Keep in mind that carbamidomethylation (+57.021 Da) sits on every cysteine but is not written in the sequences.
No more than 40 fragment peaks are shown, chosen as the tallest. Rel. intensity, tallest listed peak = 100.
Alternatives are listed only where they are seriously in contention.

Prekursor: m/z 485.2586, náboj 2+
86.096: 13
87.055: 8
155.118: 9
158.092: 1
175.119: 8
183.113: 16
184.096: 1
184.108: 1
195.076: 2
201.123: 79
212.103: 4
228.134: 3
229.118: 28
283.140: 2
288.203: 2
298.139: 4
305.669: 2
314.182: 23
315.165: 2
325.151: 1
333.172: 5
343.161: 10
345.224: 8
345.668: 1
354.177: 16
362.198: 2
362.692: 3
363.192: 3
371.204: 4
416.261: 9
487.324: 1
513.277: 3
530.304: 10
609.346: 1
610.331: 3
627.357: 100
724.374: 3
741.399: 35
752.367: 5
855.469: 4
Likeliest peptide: DLNPNAGLR (confident)
Formula: C40H68N14O14
Intensity explained: 84%
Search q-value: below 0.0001
Observed mass: 968.503 Da
Order not shown by the fragments: D1-L2
Assignments: y6 627.357, a2 201.123, y7 741.399, b2 229.118, y6++ 314.182, imm. L/I 86.096, y5 530.304, b3 343.161, y4 416.261, y1 175.119, imm. N 87.055, y3 345.224, int(NP) 212.103, y7++ 371.204, y6-NH3 610.331, y5-NH3 513.277, y7-NH3++ 362.692, y7-NH3 724.374, int(LN) 228.134, y6-NH3++ 305.669, a3 315.165, int(PNA) 283.140, y2 288.203, int(NP-CO) 184.108, b3-H2O 325.151, y1-NH3 158.092

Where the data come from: The biological source of the sample is Prevotella intermedia ATCC 25611 = DSM 20706. Sample details: strain: ATCC 25611. The proteins were cleaved with trypsin. Measured on Orbitrap Fusion Lumos.